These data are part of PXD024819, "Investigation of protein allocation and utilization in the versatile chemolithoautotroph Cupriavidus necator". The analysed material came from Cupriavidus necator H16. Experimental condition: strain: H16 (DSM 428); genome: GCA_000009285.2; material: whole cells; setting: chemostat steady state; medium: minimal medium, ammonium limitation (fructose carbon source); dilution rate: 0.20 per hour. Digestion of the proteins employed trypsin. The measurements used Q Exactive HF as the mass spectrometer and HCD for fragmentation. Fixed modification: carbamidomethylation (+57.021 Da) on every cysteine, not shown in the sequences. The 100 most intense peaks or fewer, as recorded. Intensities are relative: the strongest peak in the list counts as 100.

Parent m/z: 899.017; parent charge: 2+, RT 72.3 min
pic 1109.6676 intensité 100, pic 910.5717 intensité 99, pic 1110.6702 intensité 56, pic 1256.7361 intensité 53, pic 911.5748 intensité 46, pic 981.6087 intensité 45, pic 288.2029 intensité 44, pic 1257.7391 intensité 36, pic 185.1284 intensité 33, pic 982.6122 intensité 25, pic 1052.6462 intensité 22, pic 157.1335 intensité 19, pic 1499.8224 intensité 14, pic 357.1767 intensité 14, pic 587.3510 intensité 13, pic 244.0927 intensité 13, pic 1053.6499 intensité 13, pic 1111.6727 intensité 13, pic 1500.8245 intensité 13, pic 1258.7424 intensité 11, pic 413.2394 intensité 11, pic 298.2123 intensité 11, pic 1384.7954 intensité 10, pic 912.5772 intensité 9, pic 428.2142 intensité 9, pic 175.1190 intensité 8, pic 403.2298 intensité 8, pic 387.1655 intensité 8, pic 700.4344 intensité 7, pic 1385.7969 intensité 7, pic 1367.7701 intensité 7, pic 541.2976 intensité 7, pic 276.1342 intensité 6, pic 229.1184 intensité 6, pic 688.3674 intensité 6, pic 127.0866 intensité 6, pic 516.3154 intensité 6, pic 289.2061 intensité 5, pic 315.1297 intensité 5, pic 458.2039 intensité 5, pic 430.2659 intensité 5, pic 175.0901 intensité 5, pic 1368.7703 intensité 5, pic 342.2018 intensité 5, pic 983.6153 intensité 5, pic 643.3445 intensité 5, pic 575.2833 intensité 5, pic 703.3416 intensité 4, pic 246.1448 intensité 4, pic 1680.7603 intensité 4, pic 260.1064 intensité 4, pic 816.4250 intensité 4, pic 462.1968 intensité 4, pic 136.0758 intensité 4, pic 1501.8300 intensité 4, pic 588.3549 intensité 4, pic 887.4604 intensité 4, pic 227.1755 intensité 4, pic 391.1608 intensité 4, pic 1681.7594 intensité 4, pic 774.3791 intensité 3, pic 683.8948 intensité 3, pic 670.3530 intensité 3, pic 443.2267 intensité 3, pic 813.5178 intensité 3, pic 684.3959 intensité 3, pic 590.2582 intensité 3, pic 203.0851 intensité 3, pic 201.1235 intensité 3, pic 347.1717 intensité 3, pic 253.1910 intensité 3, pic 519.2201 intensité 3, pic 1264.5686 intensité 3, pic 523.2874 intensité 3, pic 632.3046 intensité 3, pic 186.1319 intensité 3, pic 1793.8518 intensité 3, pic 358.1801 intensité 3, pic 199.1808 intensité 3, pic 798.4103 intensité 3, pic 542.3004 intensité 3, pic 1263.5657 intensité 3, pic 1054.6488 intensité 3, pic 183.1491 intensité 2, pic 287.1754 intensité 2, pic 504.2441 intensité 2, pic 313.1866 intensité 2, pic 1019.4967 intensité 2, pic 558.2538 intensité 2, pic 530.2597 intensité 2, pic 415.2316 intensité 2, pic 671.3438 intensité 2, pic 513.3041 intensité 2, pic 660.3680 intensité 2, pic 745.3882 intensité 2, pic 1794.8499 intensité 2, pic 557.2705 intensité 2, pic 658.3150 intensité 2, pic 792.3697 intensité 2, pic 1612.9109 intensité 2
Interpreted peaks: 1109.6676: y11, 910.5717: y8, 1110.6702: y11+i, 1256.7361: y12, 911.5748: y8+i, 981.6087: y9, 288.2029: y2, 1257.7391: y12+i, 185.1284: b2, 982.6122: y9+i, 1052.6462: y10, 157.1335: a2, 1499.8224: y14, 357.1767: LDQ internal, 587.3510: y5, 244.0927: DQ internal, 1053.6499: y10+i, 1111.6727: y11+2i, 1500.8245: y14+i, 1258.7424: y12+2i, 413.2394: b4, 298.2123: b3, 1384.7954: y13, 912.5772: y8+2i, 175.1190: y1, 403.2298: y3, 700.4344: y6, 1385.7969: y13+i, 1367.7701: y13-NH3, 541.2976: b5, 276.1342: QF internal, 229.1184: LD internal, 688.3674: b6, 516.3154: y4, 289.2061: y2+i, 1368.7703: y13-NH3+i, 342.2018: LLD internal, 983.6153: y9+2i, 816.4250: b8, 1501.8300: y14+2i, 588.3549: y5+i, 887.4604: b9, 227.1755: LL internal, 391.1608: DQF internal, 683.8948: y13-H2O^2, 670.3530: b6-H2O, 813.5178: y7, 684.3959: y13-H2O^2+i, 201.1235: LD-CO internal, 347.1717: FGAA internal, 523.2874: b5-H2O, 186.1319: b2+i, 358.1801: LDQ internal+i, 199.1808: LL-CO internal, 798.4103: b8-H2O, 542.3004: b5+i, 1054.6488: y10+2i, 504.2441: LDQF internal, 671.3438: b6-NH3, 513.3041: a5, 660.3680: a6, 745.3882: b7, 1612.9109: y15
Sequence: ALLDQFGAAPLLALDLR (prob. 0.99)
Elemental formula: C83H137N21O23; Share of listed intensity explained: 87%; Bond coverage: 15 of 16; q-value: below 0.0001; Protein's organism: Cupriavidus necator; Neutral mass: 1796.019 Da; Residues whose order the peaks leave open: A1-L2